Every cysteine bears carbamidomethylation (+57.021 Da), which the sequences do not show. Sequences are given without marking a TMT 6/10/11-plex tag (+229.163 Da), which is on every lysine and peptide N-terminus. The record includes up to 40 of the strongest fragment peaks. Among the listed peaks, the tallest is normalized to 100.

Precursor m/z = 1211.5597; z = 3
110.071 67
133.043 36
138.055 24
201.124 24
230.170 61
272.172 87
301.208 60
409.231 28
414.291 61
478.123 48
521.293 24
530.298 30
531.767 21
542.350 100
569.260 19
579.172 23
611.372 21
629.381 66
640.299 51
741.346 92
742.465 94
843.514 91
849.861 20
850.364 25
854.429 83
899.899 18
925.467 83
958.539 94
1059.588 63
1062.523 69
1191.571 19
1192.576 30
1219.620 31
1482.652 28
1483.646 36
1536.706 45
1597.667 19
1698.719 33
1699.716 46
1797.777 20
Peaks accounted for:
272.172 y2
409.231 y3
569.260 y4
640.299 y5
741.346 y6
854.429 y7
925.467 y8
1062.523 y9
531.767 y9^2
1191.571 y10
1482.652 y12
1597.667 y13
1698.719 y14
849.861 y14^2
1797.777 y15
301.208 b1
414.291 b2
542.350 b3
629.381 b4
742.465 b5
843.514 b6
958.539 b7
1059.588 b8
1219.620 b9
1536.706 b12
611.372 b4-H2O
201.124 int(SL)
478.123 int(CSDD)
110.071 imm H
133.043 imm C(cam)
230.170 whole tag
850.364 y14^2 isotope
1483.646 y12 isotope
1699.716 y14 isotope
Peptide: AIQSLTDTCSDDLSVVTDCMEHALTACHPR
Estimated probability: 0.99
Lower-ranked matches: n/a
Mods: only the fixed ones
Formula: C145[13C]4H243N42[15N]O54S4
Theoretical neutral mass: 3631.6578 Da
Cleavages seen: 23 of 29
Protein: Retinol dehydrogenase 7 (Rdh7, O88451)
Protein positions: 248-277
Species: Mus musculus
Measured neutral mass: 3631.657 Da

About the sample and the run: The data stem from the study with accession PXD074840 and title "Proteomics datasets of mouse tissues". Derived from Mus musculus. Recorded for this sample: strain: C57BL/6N; sex: male and female mixed in TMT set. Digestion protease: trypsin. MS instrument: Orbitrap Exploris 240 | fragmentation: HCD.